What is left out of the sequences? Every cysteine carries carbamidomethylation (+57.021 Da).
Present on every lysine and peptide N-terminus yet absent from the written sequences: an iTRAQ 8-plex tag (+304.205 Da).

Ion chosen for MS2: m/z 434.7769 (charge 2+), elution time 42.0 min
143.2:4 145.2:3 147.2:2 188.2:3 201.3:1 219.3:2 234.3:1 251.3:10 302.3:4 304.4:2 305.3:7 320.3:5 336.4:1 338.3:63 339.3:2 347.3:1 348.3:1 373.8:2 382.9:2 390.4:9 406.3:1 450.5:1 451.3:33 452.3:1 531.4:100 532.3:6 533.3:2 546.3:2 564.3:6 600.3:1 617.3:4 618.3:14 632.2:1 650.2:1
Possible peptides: no confident match

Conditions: Derived from Rattus rattus. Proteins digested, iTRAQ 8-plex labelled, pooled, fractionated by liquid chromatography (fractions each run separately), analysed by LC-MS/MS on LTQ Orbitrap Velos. Sample conditions: material: INS-1E insulinoma cells; strain: INS-1E. Cleaved with trypsin. Instrument used: LTQ Orbitrap Velos. Fragmentation used: CID. MS2 resolution: low (0.5 m/z tolerance).